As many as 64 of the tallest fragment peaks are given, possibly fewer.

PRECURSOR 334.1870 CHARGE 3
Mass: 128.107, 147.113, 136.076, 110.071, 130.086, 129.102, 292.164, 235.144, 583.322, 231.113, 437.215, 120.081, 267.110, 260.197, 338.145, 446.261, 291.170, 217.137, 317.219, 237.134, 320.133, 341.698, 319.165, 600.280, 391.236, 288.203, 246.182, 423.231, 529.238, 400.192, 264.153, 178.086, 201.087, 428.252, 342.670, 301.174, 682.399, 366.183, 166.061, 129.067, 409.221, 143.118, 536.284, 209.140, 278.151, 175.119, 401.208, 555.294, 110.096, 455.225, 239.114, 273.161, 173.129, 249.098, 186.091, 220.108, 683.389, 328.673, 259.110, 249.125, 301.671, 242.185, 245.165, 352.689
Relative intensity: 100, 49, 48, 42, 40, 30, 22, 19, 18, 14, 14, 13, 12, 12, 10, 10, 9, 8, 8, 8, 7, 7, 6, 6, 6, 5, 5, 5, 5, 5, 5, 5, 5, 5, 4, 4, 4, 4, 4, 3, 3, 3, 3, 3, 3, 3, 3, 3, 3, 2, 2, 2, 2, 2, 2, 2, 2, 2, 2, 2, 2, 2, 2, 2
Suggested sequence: [+42.0106]-LYVHEAVK
Estimated probability: 0.85
Mods: acetylation on the N-terminus
Formula: C47H73N11O13
Monoisotopic mass: 999.5389 Da
Precursor error: +0.2 ppm
Share of listed intensity explained: 75%
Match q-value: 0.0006
Protein: Plectin (PLEC, Q15149)
Position in protein: 3544-3551
Taxon: Homo sapiens
Measured neutral mass: 999.539 Da
Interpreted peaks: 110.071 is imm(H), 128.107 is a1, 129.102 is y1-H2O, 130.086 is y1-NH3, 136.076 is imm(Y), 147.113 is y1, 201.087 is int. EA, 209.140 is int. VH-CO, 237.134 is int. VH, 239.114 is int. HE-CO, 246.182 is y2, 249.098 is int. HE-H2O, 267.110 is int. HE, 278.151 is b4++, 291.170 is a2, 292.164 is y5++, 317.219 is y3, 319.165 is b2, 320.133 is int. HEA-H2O, 338.145 is int. HEA, 341.698 is y6++, 342.670 is b5++, 423.231 is y7++, 428.252 is y4-H2O, 437.215 is int. VHEA, 446.261 is y4, 529.238 is int. YVHE, 555.294 is b4, 583.322 is y5

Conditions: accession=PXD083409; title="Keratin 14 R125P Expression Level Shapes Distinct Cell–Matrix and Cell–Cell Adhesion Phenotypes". The analysed material came from Homo sapiens. Sample details: material: integrin adhesion complexes from keratinocytes; time: 72 h culture; extract: DTBP-crosslinked integrin adhesion complex isolation, in-gel trypsin digestion. The proteins were cleaved with trypsin. The peptides were measured on Q Exactive HF.